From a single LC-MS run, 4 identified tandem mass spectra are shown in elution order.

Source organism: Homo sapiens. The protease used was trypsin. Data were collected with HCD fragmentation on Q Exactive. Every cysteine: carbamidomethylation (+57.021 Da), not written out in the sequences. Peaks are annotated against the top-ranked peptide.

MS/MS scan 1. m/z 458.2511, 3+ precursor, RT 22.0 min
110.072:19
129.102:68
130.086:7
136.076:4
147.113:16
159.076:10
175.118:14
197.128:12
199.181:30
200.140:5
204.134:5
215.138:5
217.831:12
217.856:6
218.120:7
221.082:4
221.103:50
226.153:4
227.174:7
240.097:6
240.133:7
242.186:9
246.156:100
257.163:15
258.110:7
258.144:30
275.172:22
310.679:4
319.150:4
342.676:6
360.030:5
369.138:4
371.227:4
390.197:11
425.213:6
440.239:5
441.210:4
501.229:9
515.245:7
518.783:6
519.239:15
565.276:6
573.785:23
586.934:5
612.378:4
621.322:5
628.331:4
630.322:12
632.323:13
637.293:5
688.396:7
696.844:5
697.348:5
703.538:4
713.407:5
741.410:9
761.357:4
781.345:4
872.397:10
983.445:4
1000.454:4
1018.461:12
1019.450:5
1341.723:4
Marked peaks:
147.11 → y1
275.17 → y2
390.20 → y3
519.24 → y4
632.32 → y5
761.36 → y6
1018.46 → y8
573.79 → y9(2+)
630.32 → y10(2+)
227.17 → b2
612.38 → b5
741.41 → b6
129.10 → y1-H2O
130.09 → y1-NH3
258.14 → y2-NH3
501.23 → y4-H2O
872.40 → y7-NH3
1000.45 → y8-H2O
565.28 → y9-NH3(2+)
621.32 → y10-H2O(2+)
199.18 → a2
371.23 → int. LKE
515.25 → int. KEQE
Best match: LLKEQEIEDQK
ID confidence: very high, 99%
Molecular formula: C59H101N15O22
Theoretical neutral mass: 1371.7246 Da
Precursor mass error: +5.0 ppm
Bond coverage: 9 of 10
Protein: Serine palmitoyltransferase 1 (SPTLC1, O15269)
Order not fixed by the main ion series: E4-Q5

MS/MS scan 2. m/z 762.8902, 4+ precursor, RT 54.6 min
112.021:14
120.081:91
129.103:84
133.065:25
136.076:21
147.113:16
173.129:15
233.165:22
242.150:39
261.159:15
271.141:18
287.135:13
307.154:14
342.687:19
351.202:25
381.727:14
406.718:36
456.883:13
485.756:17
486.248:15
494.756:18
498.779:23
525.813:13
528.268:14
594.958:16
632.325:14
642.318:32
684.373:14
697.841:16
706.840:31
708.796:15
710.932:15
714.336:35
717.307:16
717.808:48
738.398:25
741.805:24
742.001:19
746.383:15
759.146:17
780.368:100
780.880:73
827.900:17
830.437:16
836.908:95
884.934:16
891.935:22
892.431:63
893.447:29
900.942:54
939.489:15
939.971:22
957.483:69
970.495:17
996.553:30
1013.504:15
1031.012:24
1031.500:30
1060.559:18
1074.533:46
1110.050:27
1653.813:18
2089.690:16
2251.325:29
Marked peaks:
147.11 → y1
632.33 → y5
996.55 → y8
498.78 → y8(2+)
642.32 → y11(2+)
706.84 → y12(2+)
780.37 → y13(2+)
836.91 → y14(2+)
900.94 → y15(2+)
957.48 → y16(2+)
1031.01 → y17(2+)
1074.53 → y18(2+)
1110.05 → y19(2+)
830.44 → b9
494.76 → b11(2+)
486.25 → y4-NH3
697.84 → y12-H2O(2+)
827.90 → y14-H2O(2+)
891.94 → y15-H2O(2+)
892.43 → y15-NH3(2+)
684.37 → b8-H2O
342.69 → b8-H2O(2+)
406.72 → b9-H2O(2+)
970.50 → b11-H2O
485.76 → b11-H2O(2+)
129.10 → a2
233.17 → int. FL-CO
242.15 → int. LQ
261.16 → int. FL
287.14 → int. GTQ
120.08 → immonium F
Best match: GVKGTTGTQASFLQLFEGDDHKVEQLDK
ID confidence: high, 90%
Molecular formula: C133H210N36O46
Theoretical neutral mass: 3047.5200 Da
Precursor mass error: +3.8 ppm
Bond coverage: 12 of 27
Protein: Adenylosuccinate lyase (ADSL, P30566)
Order not fixed by the main ion series: G1-Q9, G18-D20, H21-V23, E24-D27

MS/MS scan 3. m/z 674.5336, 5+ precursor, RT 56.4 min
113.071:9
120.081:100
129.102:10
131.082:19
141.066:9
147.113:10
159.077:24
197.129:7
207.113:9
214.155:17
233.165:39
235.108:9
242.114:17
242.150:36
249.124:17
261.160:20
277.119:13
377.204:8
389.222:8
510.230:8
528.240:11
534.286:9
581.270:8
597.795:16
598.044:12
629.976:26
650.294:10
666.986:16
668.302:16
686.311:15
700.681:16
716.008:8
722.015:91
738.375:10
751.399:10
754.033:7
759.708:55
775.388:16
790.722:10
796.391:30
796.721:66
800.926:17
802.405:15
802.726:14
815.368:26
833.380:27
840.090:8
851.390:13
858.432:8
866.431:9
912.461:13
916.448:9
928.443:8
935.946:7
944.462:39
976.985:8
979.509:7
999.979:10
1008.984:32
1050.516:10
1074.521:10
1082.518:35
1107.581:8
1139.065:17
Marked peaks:
147.11 → y1
377.20 → y3
751.40 → y6
866.43 → y7
979.51 → y8
1107.58 → y9
800.93 → y13(2+)
534.29 → y13(3+)
858.43 → y14(2+)
944.46 → y16(2+)
629.98 → y16(3+)
1008.98 → y17(2+)
1082.52 → y18(2+)
722.02 → y18(3+)
1139.07 → y19(2+)
759.71 → y19(3+)
802.41 → y20(3+)
840.09 → y21(3+)
159.08 → b2
851.39 → b9
129.10 → y1-H2O
912.46 → y16-CH4SO(2+)
935.95 → y16-NH3(2+)
976.99 → y17-CH4SO(2+)
999.98 → y17-H2O(2+)
1050.52 → y18-CH4SO(2+)
141.07 → b2-H2O
242.11 → b3-H2O
528.24 → b6-H2O
686.31 → b8-H2O
833.38 → b9-H2O
1074.52 → b11-H2O
131.08 → a2
207.11 → int. SF-CO
214.16 → int. LQ-CO
233.17 → int. FL-CO
235.11 → int. SF
242.15 → int. LQ
249.12 → int. FE-CO
261.16 → int. FL
277.12 → int. FE
389.22 → int. FLQ
120.08 → immonium F
Best match: GTTGTQASFLQLFEGDDHKVEQLDKM(ox)VTEK
ID confidence: very high, 99%
Molecular formula: C145H230N38O52S
Theoretical neutral mass: 3367.6242 Da
Precursor mass error: +2.2 ppm
Bond coverage: 15 of 29
Protein: Adenylosuccinate lyase (ADSL, P30566)
Order not fixed by the main ion series: G1-T2, T3-F9, G15-D16, H18-E21, K25-V27, T28-E29

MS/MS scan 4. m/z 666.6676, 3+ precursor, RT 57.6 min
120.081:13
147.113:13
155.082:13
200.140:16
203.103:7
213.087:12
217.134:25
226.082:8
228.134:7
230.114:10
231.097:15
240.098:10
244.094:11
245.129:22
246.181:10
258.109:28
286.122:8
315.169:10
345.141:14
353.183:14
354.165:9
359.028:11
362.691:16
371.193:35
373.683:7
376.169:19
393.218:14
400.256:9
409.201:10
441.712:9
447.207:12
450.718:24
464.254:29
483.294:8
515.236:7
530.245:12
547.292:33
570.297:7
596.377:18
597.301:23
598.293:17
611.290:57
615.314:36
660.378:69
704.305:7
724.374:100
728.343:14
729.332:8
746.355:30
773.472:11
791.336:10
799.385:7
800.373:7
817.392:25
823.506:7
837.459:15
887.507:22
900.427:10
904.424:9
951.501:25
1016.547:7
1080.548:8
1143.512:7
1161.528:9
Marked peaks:
147.11 → y1
246.18 → y2
393.22 → y3
464.25 → y4
611.29 → y5
724.37 → y6
362.69 → y6(2+)
837.46 → y7
951.50 → y8
1080.55 → y9
258.11 → b2
371.19 → b3
615.31 → b5
746.36 → b6
817.39 → b7
1161.53 → b10
400.26 → y4-CH4SO
547.29 → y5-CH4SO
660.38 → y6-CH4SO
887.51 → y8-CH4SO
1016.55 → y9-CH4SO
240.10 → b2-H2O
353.18 → b3-H2O
354.17 → b3-NH3
597.30 → b5-H2O
598.29 → b5-NH3
728.34 → b6-H2O
729.33 → b6-NH3
799.39 → b7-H2O
800.37 → b7-NH3
900.43 → b8-H2O
1143.51 → b10-H2O
230.11 → a2
200.14 → int. NI-CO
203.10 → int. TE-CO
213.09 → int. TE-H2O
217.13 → int. PF-CO
226.08 → int. EN-H2O
228.13 → int. NI
231.10 → int. TE
244.09 → int. EN
245.13 → int. PF
345.14 → int. TEN
376.17 → int. PFM
447.21 → int. PFMA
120.08 → immonium F
Best match: QELPFMATENIIM(ox)AM(ox)VK
ID confidence: very high, 99%
Molecular formula: C87H144N20O27S3
Theoretical neutral mass: 1996.9672 Da
Precursor mass error: +6.9 ppm
Bond coverage: 14 of 16
Protein: Adenylosuccinate lyase (ADSL, P30566)
Order not fixed by the main ion series: Q1-E2, P4-F5